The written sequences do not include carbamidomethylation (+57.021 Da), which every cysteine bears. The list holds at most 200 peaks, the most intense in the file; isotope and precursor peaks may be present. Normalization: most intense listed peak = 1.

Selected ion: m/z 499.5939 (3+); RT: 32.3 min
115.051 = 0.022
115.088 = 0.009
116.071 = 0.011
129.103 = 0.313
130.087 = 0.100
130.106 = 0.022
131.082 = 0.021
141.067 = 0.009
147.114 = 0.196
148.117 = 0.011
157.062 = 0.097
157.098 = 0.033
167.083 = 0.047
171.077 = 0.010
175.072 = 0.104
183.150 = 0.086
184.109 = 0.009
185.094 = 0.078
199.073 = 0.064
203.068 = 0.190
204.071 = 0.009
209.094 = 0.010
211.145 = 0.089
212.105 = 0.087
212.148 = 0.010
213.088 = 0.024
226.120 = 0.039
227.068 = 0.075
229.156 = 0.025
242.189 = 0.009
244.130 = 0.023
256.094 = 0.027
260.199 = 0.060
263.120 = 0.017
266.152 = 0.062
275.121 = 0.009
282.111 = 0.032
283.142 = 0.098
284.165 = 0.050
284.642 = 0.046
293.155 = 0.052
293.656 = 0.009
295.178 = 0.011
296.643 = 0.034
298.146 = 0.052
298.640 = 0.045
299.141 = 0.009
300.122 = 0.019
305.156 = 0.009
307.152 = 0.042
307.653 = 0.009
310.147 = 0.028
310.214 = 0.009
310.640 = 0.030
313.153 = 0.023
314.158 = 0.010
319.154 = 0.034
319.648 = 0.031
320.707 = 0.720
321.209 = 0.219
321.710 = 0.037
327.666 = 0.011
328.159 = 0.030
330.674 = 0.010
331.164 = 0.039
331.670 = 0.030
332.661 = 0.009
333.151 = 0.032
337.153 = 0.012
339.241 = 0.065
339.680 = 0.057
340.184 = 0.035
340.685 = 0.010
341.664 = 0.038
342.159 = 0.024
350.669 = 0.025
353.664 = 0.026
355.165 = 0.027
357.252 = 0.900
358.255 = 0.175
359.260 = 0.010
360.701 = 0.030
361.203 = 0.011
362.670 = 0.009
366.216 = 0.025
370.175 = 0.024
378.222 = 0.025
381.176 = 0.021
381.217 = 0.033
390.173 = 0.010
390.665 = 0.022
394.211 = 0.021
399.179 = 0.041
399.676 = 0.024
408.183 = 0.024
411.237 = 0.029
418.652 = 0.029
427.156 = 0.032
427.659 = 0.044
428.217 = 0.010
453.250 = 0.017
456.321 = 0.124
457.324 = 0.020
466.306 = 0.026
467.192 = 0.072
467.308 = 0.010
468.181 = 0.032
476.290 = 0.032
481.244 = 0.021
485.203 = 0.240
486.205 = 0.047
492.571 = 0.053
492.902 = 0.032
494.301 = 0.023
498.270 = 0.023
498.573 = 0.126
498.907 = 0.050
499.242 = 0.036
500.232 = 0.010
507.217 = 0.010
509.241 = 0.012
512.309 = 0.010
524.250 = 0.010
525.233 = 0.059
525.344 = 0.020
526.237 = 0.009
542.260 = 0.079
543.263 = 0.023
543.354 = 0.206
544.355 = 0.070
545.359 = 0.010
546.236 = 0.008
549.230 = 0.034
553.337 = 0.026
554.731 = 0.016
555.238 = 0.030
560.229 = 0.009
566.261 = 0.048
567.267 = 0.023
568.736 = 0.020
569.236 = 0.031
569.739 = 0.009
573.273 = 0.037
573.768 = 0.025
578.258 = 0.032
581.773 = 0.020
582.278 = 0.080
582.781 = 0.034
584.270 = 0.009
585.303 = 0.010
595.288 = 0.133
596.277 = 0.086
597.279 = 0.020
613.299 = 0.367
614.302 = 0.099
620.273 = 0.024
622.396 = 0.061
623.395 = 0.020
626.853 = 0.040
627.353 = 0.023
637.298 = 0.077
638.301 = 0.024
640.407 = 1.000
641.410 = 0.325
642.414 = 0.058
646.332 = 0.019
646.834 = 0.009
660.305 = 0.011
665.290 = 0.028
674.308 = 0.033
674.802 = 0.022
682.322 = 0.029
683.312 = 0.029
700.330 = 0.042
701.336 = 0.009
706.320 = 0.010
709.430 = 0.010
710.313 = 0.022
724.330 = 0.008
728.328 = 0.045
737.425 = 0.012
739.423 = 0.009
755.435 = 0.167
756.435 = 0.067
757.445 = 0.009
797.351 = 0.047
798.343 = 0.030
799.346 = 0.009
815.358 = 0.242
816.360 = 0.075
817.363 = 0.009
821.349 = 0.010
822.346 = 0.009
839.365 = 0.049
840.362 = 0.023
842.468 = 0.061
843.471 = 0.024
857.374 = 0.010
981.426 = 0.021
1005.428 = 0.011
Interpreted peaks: y1+ (147.114) | y2+ (260.199) | y3+ (357.252) | y4+ (456.321) | y5+ (543.354) | y6+ (640.407) | y6++ (320.707) | y7+ (755.435) | y7++ (378.222) | y8+ (842.468) | y12++ (626.853) | b5+ (584.270) | b6++ (328.159) | b8+ (857.374) | y1-H2O+ (129.103) | y1-NH3+ (130.087) | y2-H2O+ (242.189) | y3-H2O+ (339.241) | y5-H2O+ (525.344) | y6-H2O+ (622.396) | y7-H2O+ (737.425) | b2-H2O+ (227.068) | b3-H2O+ (355.165) | b5-H2O+ (566.261) | b6-H2O+ (637.298) | b6-H2O++ (319.154) | b6-NH3++ (319.648) | b7-H2O+ (724.330) | b7-H2O++ (362.670) | b8-H2O+ (839.365) | internal PS-CO (157.098) | internal PS-H2O (167.083) | internal SD-CO (175.072) | internal PL-CO (183.150) | internal PN-CO (184.109) | internal PS (185.094) | internal SD (203.068) | internal PL (211.145) | internal PN (212.105) | internal DP (213.088) | internal DK (244.130) | internal PSV-H2O (266.152) | internal SDP-H2O (282.111) | internal PNA (283.142) | internal PSV (284.165) | internal SDP (300.122) | internal VPL (310.214) | internal PNAS (370.175) | internal PSVP (381.217) | internal KPNA (411.237) | internal PNASD (485.203) | internal PSVPL (494.301) | y1-H2O+ isotope (130.106) | y1+ isotope (148.117) | internal SD isotope (204.071) | internal PL isotope (212.148) | y6++ isotope (321.209) | y6++ 2nd isotope (321.710) | y3+ isotope (358.255) | y3+ 2nd isotope (359.260) | y4+ isotope (457.324) | internal PNASD isotope (486.205) | y5+ isotope (544.355) | y5+ 2nd isotope (545.359) | b5-H2O+ isotope (567.267) | y6-H2O+ isotope (623.395) | y12++ isotope (627.353) | b6-H2O+ isotope (638.301) | y6+ isotope (641.410) | y6+ 2nd isotope (642.414) | y7+ isotope (756.435) | b8-H2O+ isotope (840.362) | y8+ isotope (843.471)
Plausible peptides:
#1 [+42.0106]-SDKPNASDPSVPLK | 0.99
Modifications: acetylation on the N-terminus | Molecular formula: C64H105N17O24 | Calculated monoisotopic mass: 1495.7518 Da | Share of listed intensity explained: 63% | Backbone bonds with an ion: 10 of 13 | Protein's organism: Homo sapiens | Neutral mass: 1495.760 Da

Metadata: Organism(s): Homo sapiens. The digest was prepared with trypsin. Fragmentation: HCD.